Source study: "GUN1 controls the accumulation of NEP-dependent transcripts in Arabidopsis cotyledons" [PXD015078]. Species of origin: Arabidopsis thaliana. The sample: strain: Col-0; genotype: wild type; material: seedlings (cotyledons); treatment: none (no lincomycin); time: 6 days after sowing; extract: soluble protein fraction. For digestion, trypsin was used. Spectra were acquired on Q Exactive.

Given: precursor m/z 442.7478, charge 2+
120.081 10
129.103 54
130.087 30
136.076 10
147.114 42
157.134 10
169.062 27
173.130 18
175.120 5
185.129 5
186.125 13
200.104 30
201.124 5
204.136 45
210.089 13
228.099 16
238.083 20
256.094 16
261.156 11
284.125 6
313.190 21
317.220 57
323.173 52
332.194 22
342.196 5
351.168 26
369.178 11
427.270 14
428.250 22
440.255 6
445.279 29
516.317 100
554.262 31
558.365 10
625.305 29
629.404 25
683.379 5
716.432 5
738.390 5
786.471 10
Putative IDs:
- AN[Ammonia-loss]SLAQLGK, probability 0.75
Precursor neutral mass: 883.481 Da
Fragment assignments: y1 +K 147.114, y2 +G 204.136, y3 +L 317.220, y4 +Q 445.279, y5 +A 516.317, y6 +L 629.404, y7 +S 716.432, b2 +AN[Ammonia-loss] 169.062, b3 +S 256.094, b4 +L 369.178, b8 738.390, y1-H2O 129.103, y1-NH3 130.087, y2-H2O 186.125, y4-H2O 427.270, y4-NH3 428.250, b3-H2O 238.083, b4-H2O 351.168, a3 228.099, internal LA-CO 157.134, internal SL-CO 173.130, internal LA 185.129, internal AQ 200.104, internal SL 201.124, internal LAQ 313.190